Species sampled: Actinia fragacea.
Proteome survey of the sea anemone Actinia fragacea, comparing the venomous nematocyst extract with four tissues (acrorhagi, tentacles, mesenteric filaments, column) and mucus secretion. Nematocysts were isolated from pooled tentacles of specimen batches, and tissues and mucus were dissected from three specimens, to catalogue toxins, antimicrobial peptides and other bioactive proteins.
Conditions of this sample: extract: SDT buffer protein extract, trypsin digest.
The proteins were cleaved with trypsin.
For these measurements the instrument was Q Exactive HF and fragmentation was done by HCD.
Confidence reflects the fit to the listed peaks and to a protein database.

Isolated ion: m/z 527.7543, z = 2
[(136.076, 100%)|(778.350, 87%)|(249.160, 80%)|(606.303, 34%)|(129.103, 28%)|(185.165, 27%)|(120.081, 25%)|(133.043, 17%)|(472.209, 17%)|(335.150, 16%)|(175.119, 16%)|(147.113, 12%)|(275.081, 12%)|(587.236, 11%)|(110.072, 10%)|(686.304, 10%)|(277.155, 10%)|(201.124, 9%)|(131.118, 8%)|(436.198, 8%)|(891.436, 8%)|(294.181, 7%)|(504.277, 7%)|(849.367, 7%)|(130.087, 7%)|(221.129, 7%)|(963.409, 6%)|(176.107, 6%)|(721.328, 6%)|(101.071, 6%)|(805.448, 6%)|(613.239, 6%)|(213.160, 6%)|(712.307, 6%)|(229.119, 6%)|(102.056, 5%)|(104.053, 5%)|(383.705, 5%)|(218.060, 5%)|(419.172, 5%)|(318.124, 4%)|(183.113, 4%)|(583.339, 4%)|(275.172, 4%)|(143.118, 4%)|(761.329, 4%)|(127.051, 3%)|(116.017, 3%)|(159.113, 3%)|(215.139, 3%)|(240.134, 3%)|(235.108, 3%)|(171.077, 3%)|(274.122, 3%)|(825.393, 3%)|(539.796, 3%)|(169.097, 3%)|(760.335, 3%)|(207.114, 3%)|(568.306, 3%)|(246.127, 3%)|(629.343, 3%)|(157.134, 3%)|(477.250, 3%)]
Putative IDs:
#1 YIGDGITC(+57.02)R (prob. 99%)
Modified residues: carbamidomethylation on C8
Molecular formula: C44H71N13O15S
Calculated mass: 1053.4913 Da
Matched intensity: 54%
From protein: Deleted in malignant brain tumors 1 protein-like (LOC116299620, A0A6P8IDD0)
Protein positions: 1481-1489
Neutral mass: 1053.494 Da
Residues whose order the peaks leave open: G5-I6
Fragment annotation:
175.119: y1+
335.150: y2+
436.198: y3+
606.303: y5+
721.328: y6+
778.350: y7+
891.436: y8+
277.155: b2+
318.124: y2-NH3+
419.172: y3-NH3+
760.335: y7-H2O+
761.329: y7-NH3+
249.160: a2+
215.139: IT internal
133.043: C(cam) immonium
136.076: Y immonium
Further peaks fit a co-eluting peptide: VLC(+57.02)GGMNYVDHC(+57.02)R (3+), giving b2+ 213.160, y3+ 472.209, y4+ 587.236, y5+ 686.304, y6+ 849.367, y7+ 963.409